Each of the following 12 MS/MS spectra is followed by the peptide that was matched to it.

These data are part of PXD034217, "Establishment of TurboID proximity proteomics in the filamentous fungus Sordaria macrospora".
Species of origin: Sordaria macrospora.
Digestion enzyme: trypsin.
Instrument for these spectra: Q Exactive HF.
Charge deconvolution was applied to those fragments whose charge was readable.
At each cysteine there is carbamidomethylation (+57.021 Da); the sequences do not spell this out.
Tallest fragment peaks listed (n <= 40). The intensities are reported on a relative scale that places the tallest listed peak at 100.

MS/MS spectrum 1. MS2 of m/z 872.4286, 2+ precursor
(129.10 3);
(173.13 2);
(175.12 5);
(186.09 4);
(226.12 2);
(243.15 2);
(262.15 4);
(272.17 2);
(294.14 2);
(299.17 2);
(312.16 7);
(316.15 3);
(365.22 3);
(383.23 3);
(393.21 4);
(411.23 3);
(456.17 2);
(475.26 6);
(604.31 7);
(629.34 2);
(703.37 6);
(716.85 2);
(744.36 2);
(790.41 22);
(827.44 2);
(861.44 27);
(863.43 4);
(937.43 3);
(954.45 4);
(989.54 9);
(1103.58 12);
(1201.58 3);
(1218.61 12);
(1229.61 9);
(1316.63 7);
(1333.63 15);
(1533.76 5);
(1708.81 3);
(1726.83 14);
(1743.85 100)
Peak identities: 175.12 is y1 +R, 272.17 is y2 +P, 629.34 is y6, 744.36 is y7 +D, 1229.61 is y12, 186.09 is b2 +AN, 299.17 is b3 +L, 863.43 is p-H2O^2, 1743.85 is p
Peptide candidates:
#1 ANLESPSSTIDAASQPR 0.90
Precursor error: -0.5 ppm; Order not shown by the fragments: A1-N2, E4-S5, P6-I10, A12-Q15

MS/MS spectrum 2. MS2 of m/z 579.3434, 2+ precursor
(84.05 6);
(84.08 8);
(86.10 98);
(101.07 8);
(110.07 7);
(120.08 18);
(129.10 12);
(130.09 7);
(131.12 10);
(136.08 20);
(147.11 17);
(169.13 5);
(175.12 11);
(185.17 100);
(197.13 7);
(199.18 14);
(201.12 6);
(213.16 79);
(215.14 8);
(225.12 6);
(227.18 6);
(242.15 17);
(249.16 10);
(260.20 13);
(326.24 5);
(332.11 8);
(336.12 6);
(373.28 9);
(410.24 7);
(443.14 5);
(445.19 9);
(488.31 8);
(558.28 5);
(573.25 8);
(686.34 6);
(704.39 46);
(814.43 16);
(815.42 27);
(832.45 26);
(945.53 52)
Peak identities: 147.11 is y1 +K, 260.20 is y2 +L, 373.28 is y3 +I, 488.31 is y4 +D, 704.39 is y6 +SE, 832.45 is y7 +Q, 945.53 is y8 +L, 213.16 is b2 +VL, 326.24 is b3 +L, 129.10 is y1-H2O, 130.09 is y1-NH3, 814.43 is y7-H2O, 815.42 is y7-NH3, 185.17 is a2, 199.18 is LL-CO internal, 227.18 is LL internal, 242.15 is LQ internal, 332.11 is SED internal, 445.19 is SEDI internal, 84.05 is imm E-H2O, 84.08 is imm K-NH3, 86.10 is imm L/I, 101.07 is imm Q
Peptide candidates:
#1 VLLQSEDILK 0.99
Precursor error: +1.6 ppm; Order not shown by the fragments: V1-L2, S5-E6

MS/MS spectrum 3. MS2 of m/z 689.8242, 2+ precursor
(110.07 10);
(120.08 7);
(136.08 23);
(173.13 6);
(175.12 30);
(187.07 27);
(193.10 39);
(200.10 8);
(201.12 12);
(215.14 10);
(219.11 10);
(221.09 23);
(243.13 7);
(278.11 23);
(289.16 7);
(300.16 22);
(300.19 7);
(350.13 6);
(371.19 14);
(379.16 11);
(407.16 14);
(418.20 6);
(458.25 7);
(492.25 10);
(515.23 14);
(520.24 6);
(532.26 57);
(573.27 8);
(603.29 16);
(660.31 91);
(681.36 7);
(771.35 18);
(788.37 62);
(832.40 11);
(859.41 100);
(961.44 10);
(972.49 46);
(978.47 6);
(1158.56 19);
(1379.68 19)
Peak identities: 175.12 is y1 +R, 532.26 is y4 +PME, 603.29 is y5 +A, 660.31 is y6 +G, 788.37 is y7 +Q, 859.41 is y8 +A, 972.49 is y9 +L, 1158.56 is y11 +GE, 221.09 is b2 +GY, 278.11 is b3 +G, 407.16 is b4 +E, 520.24 is b5 +L, 515.23 is y4-NH3, 771.35 is y7-NH3, 573.27 is b6-H2O, 193.10 is a2, 379.16 is a4, 492.25 is a5, 187.07 is GE internal, 200.10 is AQ internal, 215.14 is EL-CO internal, 243.13 is EL internal, 300.16 is GEL internal, 350.13 is YGE internal, 371.19 is GELA internal, 136.08 is imm Y
Peptide candidates:
#1 GYGELAQGAPMER 0.99
Precursor error: -0.6 ppm; Order not shown by the fragments: G1-Y2, P10-E12

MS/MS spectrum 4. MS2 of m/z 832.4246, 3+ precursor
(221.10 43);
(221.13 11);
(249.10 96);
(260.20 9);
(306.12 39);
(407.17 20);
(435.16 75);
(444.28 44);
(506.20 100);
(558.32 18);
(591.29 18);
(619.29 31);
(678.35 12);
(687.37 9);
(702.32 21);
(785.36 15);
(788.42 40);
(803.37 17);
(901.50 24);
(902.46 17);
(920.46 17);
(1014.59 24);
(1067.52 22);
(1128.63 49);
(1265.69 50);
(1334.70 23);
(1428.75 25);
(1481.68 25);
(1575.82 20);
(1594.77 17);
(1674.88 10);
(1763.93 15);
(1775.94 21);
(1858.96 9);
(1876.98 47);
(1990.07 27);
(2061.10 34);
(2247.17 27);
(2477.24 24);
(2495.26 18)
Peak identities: 260.20 is y2 +LK, 444.28 is y4 +PS, 558.32 is y5 +N, 687.37 is y6 +E, 788.42 is y7 +T, 901.50 is y8 +I, 1014.59 is y9 +L, 1128.63 is y10 +N, 1265.69 is y11 +H, 1428.75 is y12 +Y, 1575.82 is y13 +F, 1674.88 is y14 +V, 1775.94 is y15 +T, 1876.98 is y16 +T, 1990.07 is y17 +I, 2061.10 is y18 +A, 2247.17 is y20 +GE, 249.10 is b2 +[Gln->pyro-Glu]-QH, 306.12 is b3 +G, 435.16 is b4 +E, 506.20 is b5 +A, 619.29 is b6 +I, 1067.52 is b10, 1481.68 is b13 +YHN, 1594.77 is b14 +L, 1858.96 is y16-H2O, 702.32 is b7-H2O, 803.37 is b8-H2O, 221.10 is a2, 407.17 is a4, 591.29 is a6, 2495.26 is p
Peptide candidates:
#1 [Gln->pyro-Glu]-QHGEAITTVFYHNLITENPSLK 0.99
Precursor error: +1.1 ppm; Order not shown by the fragments: Q1-H2, P19-S20, L21-K22

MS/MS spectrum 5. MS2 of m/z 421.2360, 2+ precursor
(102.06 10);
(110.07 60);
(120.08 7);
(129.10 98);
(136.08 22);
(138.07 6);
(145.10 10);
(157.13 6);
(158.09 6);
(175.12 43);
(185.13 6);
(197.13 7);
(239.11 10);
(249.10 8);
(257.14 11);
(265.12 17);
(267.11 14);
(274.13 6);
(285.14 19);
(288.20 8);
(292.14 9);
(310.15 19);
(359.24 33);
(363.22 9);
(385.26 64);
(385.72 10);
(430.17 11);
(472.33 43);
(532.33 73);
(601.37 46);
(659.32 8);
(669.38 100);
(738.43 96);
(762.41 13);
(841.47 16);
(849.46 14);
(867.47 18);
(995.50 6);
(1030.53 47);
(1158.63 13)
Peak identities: 175.12 is y1 +R, 288.20 is y2 +L, 385.26 is y3 +P, 532.33 is y4 +F, 669.38 is y5 +H, 385.72 is y6^2 +T, 310.15 is b3 +ATH, 158.09 is y1-NH3, 292.14 is b3-H2O, 145.10 is a2, 841.47 is p, 110.07 is imm H, 120.08 is imm F
Peptide candidates:
#1 ATHFPLR 0.99
Precursor error: -3.8 ppm; Order not shown by the fragments: none

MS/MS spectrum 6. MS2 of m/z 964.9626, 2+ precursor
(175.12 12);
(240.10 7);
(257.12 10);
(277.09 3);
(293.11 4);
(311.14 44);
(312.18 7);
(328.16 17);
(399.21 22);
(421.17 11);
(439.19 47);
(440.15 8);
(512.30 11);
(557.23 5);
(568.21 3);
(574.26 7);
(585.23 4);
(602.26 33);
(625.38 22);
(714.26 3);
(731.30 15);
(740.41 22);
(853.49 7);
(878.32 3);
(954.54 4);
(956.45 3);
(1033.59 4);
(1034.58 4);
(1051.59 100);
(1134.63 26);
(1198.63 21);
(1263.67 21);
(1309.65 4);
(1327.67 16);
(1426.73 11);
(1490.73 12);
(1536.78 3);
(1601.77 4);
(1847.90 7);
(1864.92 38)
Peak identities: 175.12 is y1 +R, 312.18 is y2 +H, 399.21 is y3 +S, 512.30 is y4 +L, 625.38 is y5 +L, 740.41 is y6 +D, 853.49 is y7 +I, 954.54 is y8 +T, 1051.59 is y9 +P, 1198.63 is y10 +M[Oxidation], 1327.67 is y11 +E, 1490.73 is y12 +Y, 311.14 is b3 +[Gln->pyro-Glu]-QAQ, 439.19 is b4 +Q, 602.26 is b5 +Y, 731.30 is b6 +E, 1033.59 is y9-H2O, 1134.63 is y10-CH4SO, 1263.67 is y11-CH4SO, 1426.73 is y12-CH4SO, 1601.77 is y13-NH3, 585.23 is b5-NH3, 574.26 is a5, 956.45 is p-NH3^2, 257.12 is QQ internal, 277.09 is EM[Oxidation] internal, 293.11 is YE internal, 328.16 is AQQ internal, 421.17 is QYE internal, 440.15 is YEM[Oxidation] internal, 568.21 is QYEM[Oxidation] internal
Peptide candidates:
#1 [Gln->pyro-Glu]-QAQQYEM[Oxidation]PTIDLLSHR 0.99
Precursor error: +0.4 ppm; Order not shown by the fragments: Q1-Q3

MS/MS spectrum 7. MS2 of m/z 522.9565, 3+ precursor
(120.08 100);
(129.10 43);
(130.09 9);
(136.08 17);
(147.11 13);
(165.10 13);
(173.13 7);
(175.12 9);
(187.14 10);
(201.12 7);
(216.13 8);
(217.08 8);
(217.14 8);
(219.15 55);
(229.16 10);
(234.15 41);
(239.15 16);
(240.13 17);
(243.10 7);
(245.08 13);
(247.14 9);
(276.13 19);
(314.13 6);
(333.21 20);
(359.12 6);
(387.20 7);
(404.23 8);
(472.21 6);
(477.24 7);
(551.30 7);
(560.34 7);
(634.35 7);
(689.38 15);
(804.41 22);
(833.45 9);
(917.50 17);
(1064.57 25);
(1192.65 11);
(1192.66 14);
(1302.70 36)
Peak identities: 147.11 is y1 +K, 234.15 is y2 +S, 333.21 is y3 +V, 560.34 is y5 +NL, 689.38 is y6 +E, 804.41 is y7 +D, 917.50 is y8 +L, 1064.57 is y9 +F, 1192.66 is y10 +K, 247.14 is b2 +VF, 129.10 is y1-H2O, 130.09 is y1-NH3, 216.13 is y2-H2O, 1302.70 is y11-H2O, 219.15 is a2, 217.08 is DE-CO internal, 245.08 is DE internal, 276.13 is FQ internal, 359.12 is DEN internal, 404.23 is FQK internal, 472.21 is LDEN internal, 551.30 is FQKF internal, 120.08 is imm F
Peptide candidates:
#1 VFQKFLDENLVSK 0.99
Precursor error: +1.5 ppm; Order not shown by the fragments: V1-F2, N9-L10

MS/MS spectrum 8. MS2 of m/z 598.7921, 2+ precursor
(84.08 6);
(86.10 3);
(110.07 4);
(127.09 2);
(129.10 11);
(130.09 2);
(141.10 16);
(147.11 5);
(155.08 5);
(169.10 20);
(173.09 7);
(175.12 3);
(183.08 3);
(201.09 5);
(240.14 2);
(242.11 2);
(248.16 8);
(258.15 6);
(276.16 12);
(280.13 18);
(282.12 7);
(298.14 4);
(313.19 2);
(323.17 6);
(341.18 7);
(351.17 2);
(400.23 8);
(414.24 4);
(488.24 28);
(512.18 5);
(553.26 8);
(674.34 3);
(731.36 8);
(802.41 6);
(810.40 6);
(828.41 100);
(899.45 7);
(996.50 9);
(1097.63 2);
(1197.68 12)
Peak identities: 147.11 is y1 +K, 276.16 is y2 +E, 488.24 is y4 +PD, 674.34 is y6 +SV, 731.36 is y7 +G, 828.41 is y8 +P, 899.45 is y9 +A, 996.50 is y10 +P, 201.09 is b2 +EA, 298.14 is b3 +P, 129.10 is y1-H2O, 130.09 is y1-NH3, 258.15 is y2-H2O, 810.40 is y8-H2O, 183.08 is b2-H2O, 280.13 is b3-H2O, 351.17 is b4-H2O, 173.09 is a2, 127.09 is PG-CO internal, 141.10 is AP-CO internal, 155.08 is PG internal, 169.10 is AP internal, 240.14 is APA internal, 242.11 is PGS internal, 323.17 is PAPG internal, 341.18 is PGSV internal, 553.26 is PGSVPD internal, 84.08 is imm K-NH3
Peptide candidates:
#1 EAPAPGSVPDEK 0.99
Precursor error: -2.0 ppm; Order not shown by the fragments: E1-A2, S7-V8, P9-D10

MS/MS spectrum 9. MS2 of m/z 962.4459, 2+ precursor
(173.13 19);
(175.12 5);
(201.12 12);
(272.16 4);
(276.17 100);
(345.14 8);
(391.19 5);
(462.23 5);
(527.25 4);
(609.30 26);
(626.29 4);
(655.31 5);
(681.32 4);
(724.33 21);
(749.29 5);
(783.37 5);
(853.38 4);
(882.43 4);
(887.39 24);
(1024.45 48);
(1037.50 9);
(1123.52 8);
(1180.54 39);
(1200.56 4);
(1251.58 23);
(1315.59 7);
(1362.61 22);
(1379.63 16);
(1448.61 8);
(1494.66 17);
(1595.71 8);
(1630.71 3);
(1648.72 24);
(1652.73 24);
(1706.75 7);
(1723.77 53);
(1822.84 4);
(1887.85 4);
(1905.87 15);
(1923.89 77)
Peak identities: 175.12 is y1 +R, 276.17 is y2 +T, 391.19 is y3 +D, 462.23 is y4 +A, 609.30 is y5 +F, 724.33 is y6 +D, 887.39 is y7 +Y, 1024.45 is y8 +H, 1123.52 is y9 +V, 1180.54 is y10 +G, 1251.58 is y11 +A, 626.29 is y11^2, 1379.63 is y12 +Q, 1494.66 is y13 +D, 1595.71 is y14 +T, 1652.73 is y15 +G, 1723.77 is y16 +A, 1822.84 is y17 +V, 201.12 is b2 +TV, 272.16 is b3 +A, 1037.50 is b11, 1200.56 is b12 +Y, 1315.59 is b13 +D, 1648.72 is b16 +FAD, 1362.61 is y12-NH3, 681.32 is y12-H2O^2, 1706.75 is y16-NH3, 853.38 is y16-H2O^2, 527.25 is b6-H2O, 655.31 is b7-H2O, 783.37 is b9-H2O, 882.43 is b10-H2O, 1630.71 is b16-H2O, 173.13 is a2, 1923.89 is p, 345.14 is TDQ internal
Peptide candidates:
#1 TVAGTDQAGVHYDFADTR 0.99
Precursor error: +0.7 ppm; Order not shown by the fragments: none

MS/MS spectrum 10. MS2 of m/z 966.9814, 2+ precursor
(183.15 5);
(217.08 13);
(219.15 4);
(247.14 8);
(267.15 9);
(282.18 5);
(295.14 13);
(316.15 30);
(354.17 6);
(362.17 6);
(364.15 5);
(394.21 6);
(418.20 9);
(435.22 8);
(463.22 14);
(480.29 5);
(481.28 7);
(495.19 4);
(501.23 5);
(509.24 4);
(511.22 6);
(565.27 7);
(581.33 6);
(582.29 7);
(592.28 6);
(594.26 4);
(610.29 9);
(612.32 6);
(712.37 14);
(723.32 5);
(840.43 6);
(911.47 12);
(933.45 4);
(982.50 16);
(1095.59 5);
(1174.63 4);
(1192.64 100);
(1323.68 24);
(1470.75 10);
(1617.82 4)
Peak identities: 480.29 is y4, 581.33 is y5 +T, 712.37 is y6 +M, 840.43 is y7 +Q, 911.47 is y8 +A, 982.50 is y9 +A, 1095.59 is y10 +I, 1192.64 is y11 +P, 1323.68 is y12 +M, 1470.75 is y13 +F, 1617.82 is y14 +F, 217.08 is b2 +TD, 316.15 is b3 +V, 463.22 is b4 +F, 610.29 is b5 +F, 1174.63 is y11-H2O, 592.28 is b5-H2O, 723.32 is b6-H2O, 933.45 is b8-H2O, 435.22 is a4, 582.29 is a5, 219.15 is VF-CO internal, 247.14 is VF internal, 267.15 is FF-CO internal, 282.18 is PIA internal, 295.14 is FF internal, 362.17 is DVF internal, 394.21 is VFF internal, 481.28 is PIAAQ internal, 612.32 is PIAAQM internal
Peptide candidates:
#1 TDVFFMPIAAQMTYGIK 0.99
Precursor error: -2.2 ppm; Order not shown by the fragments: T1-D2, Y14-K17

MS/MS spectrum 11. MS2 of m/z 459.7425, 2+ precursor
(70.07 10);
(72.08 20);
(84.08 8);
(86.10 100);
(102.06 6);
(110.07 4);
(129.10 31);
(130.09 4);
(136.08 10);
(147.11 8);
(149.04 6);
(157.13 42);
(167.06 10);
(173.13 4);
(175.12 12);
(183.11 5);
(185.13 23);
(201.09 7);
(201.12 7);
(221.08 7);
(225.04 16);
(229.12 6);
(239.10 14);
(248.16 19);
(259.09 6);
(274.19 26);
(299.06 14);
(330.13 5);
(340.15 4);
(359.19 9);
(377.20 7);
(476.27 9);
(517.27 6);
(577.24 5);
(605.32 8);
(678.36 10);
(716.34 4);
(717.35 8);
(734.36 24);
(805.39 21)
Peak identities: 147.11 is y1 +K, 248.16 is y2 +T, 377.20 is y3 +E, 476.27 is y4 +V, 605.32 is y5 +E, 734.36 is y6 +E, 805.39 is y7 +A, 185.13 is b2 +LA, 129.10 is y1-H2O, 130.09 is y1-NH3, 359.19 is y3-H2O, 716.34 is y6-H2O, 157.13 is a2, 201.09 is AE internal, 201.12 is EV-CO internal, 229.12 is EV internal, 259.09 is EE internal, 330.13 is AEE internal, 72.08 is imm V, 84.08 is imm K-NH3, 86.10 is imm L/I, 102.06 is imm E
Peptide candidates:
#1 LAEEVETK 0.99
Precursor error: -0.1 ppm; Order not shown by the fragments: none

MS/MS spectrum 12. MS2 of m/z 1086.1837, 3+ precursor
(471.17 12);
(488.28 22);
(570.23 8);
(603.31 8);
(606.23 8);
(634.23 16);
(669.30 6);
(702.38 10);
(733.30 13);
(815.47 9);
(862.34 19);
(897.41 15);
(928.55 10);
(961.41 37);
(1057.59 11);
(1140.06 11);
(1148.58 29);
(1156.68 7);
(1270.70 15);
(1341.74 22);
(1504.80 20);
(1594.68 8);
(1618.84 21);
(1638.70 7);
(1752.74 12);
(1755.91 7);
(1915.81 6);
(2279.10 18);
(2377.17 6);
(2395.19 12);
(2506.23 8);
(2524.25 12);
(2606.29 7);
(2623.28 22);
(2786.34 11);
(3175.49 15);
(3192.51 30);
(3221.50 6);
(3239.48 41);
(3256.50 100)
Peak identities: 488.28 is y4, 603.31 is y5 +D, 702.38 is y6 +V, 815.47 is y7 +I, 928.55 is y8 +L, 1057.59 is y9 +E, 1270.70 is y11 +NV, 1341.74 is y12 +A, 1504.80 is y13 +Y, 1618.84 is y14 +N, 1755.91 is y15 +H, 1148.58 is y21^2, 2395.19 is y22 +V, 2524.25 is y23 +E, 471.17 is b4, 634.23 is b5 +Y, 733.30 is b6 +V, 862.34 is b7 +E, 961.41 is b8 +V, 1638.70 is b15, 1752.74 is b16 +N, 1915.81 is b17 +Y, 2279.10 is y21-NH3, 1140.06 is y21-NH3^2, 2506.23 is y23-H2O, 2606.29 is y24-NH3, 570.23 is b5-CH4SO, 669.30 is b6-CH4SO, 897.41 is b8-CH4SO, 606.23 is a5
Peptide candidates:
#1 M[Oxidation]ADHYVEVPGGTNNHNYANVELIVDIAER 0.98
Precursor error: +1.2 ppm; Order not shown by the fragments: M1-H4, P9-N14, N19-V20, I26-R29